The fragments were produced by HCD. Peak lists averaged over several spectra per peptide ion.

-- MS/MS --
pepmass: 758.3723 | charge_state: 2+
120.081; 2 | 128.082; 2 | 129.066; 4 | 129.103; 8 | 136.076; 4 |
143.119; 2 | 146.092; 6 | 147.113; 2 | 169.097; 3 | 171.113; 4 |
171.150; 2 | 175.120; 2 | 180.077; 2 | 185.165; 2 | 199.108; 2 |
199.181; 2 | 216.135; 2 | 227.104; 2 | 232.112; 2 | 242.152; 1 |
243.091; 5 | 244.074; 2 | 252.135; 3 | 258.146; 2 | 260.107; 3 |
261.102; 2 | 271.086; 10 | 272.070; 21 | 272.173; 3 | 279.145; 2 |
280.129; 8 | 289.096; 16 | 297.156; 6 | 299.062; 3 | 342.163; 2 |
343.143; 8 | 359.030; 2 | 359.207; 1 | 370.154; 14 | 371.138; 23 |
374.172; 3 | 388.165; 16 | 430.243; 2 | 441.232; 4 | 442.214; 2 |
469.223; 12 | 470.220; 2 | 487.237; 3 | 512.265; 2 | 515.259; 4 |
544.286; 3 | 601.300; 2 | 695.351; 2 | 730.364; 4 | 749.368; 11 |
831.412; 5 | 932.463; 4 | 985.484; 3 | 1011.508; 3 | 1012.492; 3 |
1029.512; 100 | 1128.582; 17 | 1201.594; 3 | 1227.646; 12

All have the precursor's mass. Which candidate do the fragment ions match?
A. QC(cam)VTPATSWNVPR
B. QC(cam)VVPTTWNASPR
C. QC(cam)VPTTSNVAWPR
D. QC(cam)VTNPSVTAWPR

Choose B, QC(cam)VVPTTWNASPR. Matched b and y ions by option: 6 for A, 15 for B, 6 for C and 6 for D.

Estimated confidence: 0.99
Fragment ions:
175.120	y1
272.173	y2
359.207	y3
430.243	y4
544.286	y5
730.364	y6
831.412	y7
932.463	y8
1029.512	y9
515.259	y9^2
1128.582	y10
1227.646	y11
289.096	b2
388.165	b3
487.237	b4
1011.508	y9-18
1012.492	y9-17
271.086	b2-18
272.070	b2-17
370.154	b3-18
371.138	b3-17
469.223	b4-18
261.102	a2
749.368	precursor-18^2
171.113	PT-28 internal
199.108	PT internal
232.112	C(cam)V-28 internal
260.107	C(cam)V internal
470.220	b4-18 13C